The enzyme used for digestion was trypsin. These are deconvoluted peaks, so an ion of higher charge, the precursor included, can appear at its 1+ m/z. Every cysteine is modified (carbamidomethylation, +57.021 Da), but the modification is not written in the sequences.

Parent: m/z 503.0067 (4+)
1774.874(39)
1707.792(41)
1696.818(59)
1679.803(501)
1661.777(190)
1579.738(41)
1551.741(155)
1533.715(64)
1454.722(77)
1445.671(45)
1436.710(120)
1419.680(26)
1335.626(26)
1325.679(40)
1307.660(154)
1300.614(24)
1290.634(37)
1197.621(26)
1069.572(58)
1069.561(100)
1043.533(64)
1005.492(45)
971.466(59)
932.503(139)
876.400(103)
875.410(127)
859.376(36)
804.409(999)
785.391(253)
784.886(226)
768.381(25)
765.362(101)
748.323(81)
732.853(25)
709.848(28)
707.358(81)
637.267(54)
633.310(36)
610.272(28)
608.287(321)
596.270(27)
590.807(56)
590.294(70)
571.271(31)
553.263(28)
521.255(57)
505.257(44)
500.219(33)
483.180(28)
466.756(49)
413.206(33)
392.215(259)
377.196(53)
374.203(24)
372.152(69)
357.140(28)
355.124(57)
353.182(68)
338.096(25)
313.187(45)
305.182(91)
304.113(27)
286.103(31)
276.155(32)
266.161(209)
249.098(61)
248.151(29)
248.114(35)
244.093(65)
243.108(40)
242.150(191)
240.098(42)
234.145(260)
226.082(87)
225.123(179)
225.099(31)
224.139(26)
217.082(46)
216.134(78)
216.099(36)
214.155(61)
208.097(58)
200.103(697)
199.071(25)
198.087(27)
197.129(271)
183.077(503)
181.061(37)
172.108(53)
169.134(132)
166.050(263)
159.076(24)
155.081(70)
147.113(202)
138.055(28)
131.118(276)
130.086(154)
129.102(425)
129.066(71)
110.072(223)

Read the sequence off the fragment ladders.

For precursor m/z 503.0067 and charge 4+: neutral mass 2007.998 Da.

The y series goes from the C-terminus, and its starting value is water plus a proton (19.018):
y1 147.113: +128.095 = K
y2 234.145: +87.032 = S
y3 305.182: +71.037 = A
y4 392.215: +87.033 = S
y5 521.255: +129.040 = E
y6 608.287: +87.032 = S
y7 707.358: +99.071 = V
y8 804.409: +97.051 = P
y9 932.503: +128.094 = K
y10 1069.561: +137.058 = H
y11 1197.621: +128.060 = Q
y12 1325.679: +128.058 = Q
y13 1454.722: +129.043 = E
y15 1696.818: +242.096 = a gap consistent with N + Q
Last y ion to MH+: 312.19 = perhaps R + R

Stepping through the b ions from the N-terminus, beginning from a proton (1.007):
b2 200.103: +199.096 = a gap consistent with A + Q
b3 313.187: +113.084 = L/I

The steps fix [199.096]L[242.096]EQQHKPVSESASK, where a mass stands for residues that they leave open. L is written for L/I.

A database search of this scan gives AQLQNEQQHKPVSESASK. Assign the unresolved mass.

The gap of 199.096 is AQ, calculated 199.096.
The gap of 242.096 is QN, calculated 242.102.
Calculated mass 2007.997 Da; observed 2007.998 Da.

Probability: 0.99
Fragment annotation: y1 147.11, y2 234.15, y3 305.18, y4 392.22, y5 521.26, y6 608.29, y7 707.36, y8 804.41, y9 932.50, y9²⁺ 466.76, y10 1069.56, y11 1197.62, y12 1325.68, y13 1454.72, y14²⁺ 784.89, y15 1696.82, b2 200.10, b3 313.19, y1-H2O 129.10, y1-NH3 130.09, y2-H2O 216.13, y4-H2O 374.20, y11-NH3²⁺ 590.81, y12-H2O 1307.66, y13-H2O 1436.71, y14-NH3 1551.74, y15-NH3 1679.80, b2-NH3 183.08, a2 172.11, int. SA 159.08, int. PV-CO 169.13, int. PV 197.13, int. SE-H2O 199.07, int. QL-CO 214.16, int. NE-CO 216.10, int. SE 217.08, int. NE-H2O 226.08, int. QL 242.15, int. QN 243.11, int. NE 244.09, int. HK 266.16, int. SES-H2O 286.10, int. SES 304.11, int. QNE 372.15, int. PVSE 413.21, int. PVSESA 571.27, Imm-H 110.07, y14²⁺ M+1 785.39